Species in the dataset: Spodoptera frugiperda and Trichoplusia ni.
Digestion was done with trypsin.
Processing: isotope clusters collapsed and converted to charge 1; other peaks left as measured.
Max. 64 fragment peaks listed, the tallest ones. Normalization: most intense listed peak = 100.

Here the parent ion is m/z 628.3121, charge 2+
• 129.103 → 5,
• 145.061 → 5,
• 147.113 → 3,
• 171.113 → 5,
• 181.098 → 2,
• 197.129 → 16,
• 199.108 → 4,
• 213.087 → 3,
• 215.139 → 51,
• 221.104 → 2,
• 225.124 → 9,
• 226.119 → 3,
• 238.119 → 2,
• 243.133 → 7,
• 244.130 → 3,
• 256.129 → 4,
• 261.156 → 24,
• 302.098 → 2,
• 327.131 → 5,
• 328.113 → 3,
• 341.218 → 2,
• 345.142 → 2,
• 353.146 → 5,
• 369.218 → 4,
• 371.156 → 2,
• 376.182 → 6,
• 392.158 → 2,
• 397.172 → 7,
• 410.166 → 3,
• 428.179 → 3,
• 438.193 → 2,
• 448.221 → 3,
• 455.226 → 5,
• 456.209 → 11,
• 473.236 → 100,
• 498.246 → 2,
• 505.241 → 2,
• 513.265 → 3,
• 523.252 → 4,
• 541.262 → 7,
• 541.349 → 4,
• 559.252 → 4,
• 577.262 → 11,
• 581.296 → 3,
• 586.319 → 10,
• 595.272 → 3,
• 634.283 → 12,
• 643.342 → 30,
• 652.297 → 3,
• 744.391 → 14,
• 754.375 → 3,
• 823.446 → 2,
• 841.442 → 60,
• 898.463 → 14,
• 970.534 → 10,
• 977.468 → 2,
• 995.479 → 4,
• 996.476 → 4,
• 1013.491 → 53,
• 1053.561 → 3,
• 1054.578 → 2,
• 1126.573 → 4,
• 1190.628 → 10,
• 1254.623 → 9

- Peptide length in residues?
  Length: 12 residues.

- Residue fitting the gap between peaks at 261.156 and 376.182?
  With a residue mass of 115.027, aspartate (D) matches the gap of 115.026.

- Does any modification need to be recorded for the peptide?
  Yes, it bears deamidation on N3.

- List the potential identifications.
    ELN[+0.9840]GPTGLPDNK | confident

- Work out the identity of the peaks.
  [(129.10, "y1-H2O"), (147.11, "y1"), (171.11, "int. GL"), (181.10, "int. PT-H2O"), (199.11, "int. PT"), (213.09, "int. PD"), (215.14, "a2"), (225.12, "b2-H2O"), (238.12, "int. GPT-H2O"), (243.13, "b2"), (244.13, "y2-NH3"), (256.13, "int. GPT"), (261.16, "y2"), (327.13, "int. PDN"), (371.16, "int. N[+0.9840]GPT"), (376.18, "y3"), (397.17, "b4-H2O"), (455.23, "y4-H2O"), (456.21, "y4-NH3"), (473.24, "y4"), (498.25, "y10-H2O(2+)"), (581.30, "int. PTGLPD"), (586.32, "y5"), (595.27, "b6-H2O"), (643.34, "y6"), (652.30, "b7-H2O"), (744.39, "y7"), (841.44, "y8"), (898.46, "y9"), (1013.49, "y10"), (1126.57, "y11")]